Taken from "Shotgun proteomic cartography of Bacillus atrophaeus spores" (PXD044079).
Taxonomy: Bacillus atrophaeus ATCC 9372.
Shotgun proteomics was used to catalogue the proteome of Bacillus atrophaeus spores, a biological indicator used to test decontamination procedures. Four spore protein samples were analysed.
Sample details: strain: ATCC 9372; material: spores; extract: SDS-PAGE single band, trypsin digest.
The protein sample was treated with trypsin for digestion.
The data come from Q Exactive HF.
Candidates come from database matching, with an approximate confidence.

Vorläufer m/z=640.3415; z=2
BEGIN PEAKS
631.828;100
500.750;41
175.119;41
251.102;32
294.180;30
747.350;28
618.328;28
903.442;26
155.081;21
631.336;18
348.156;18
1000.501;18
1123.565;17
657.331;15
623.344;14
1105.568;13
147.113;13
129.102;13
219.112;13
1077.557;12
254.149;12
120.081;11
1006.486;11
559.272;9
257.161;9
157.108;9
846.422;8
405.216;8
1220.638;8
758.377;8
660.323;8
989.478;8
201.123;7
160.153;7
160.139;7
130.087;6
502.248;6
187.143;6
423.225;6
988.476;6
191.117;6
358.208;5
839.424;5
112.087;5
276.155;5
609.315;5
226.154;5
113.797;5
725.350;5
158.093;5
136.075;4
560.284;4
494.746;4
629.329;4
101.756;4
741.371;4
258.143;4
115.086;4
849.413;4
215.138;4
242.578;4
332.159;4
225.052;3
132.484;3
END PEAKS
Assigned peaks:
175.12  y(1)
623.34  y(5)
839.42  y(7)
1123.57  y(11)
657.33  b(7)
758.38  b(8)
1006.49  b(10)
1105.57  b(11)
157.11  y(1)-H2O
158.09  y(1)-NH3
257.16  y(2)-NH3
358.21  y(3)-NH3
988.48  b(10)-H2O
989.48  b(10)-NH3
494.75  b(10)-H2O²⁺
631.34  p-H2O²⁺
631.83  p-NH3²⁺
258.14  int. GIS
112.09  imm R-NH3
120.08  imm F
Proposed peptide: RGGGISETFTVR
Conf.: 0.99
Other contenders: none
Modified residues: none; Formula: C54H90N18O18; Calculated mass: 1278.6680 Da; Error: +0.3 ppm; Share of listed intensity explained: 40%; Source protein: Large ribosomal subunit protein bL19 (rplS, A0ABM5LW99); Protein positions: 51-62; Measured neutral mass: 1278.668 Da; Residues the ladder does not order: G2-I5, S6-E7, F9-T10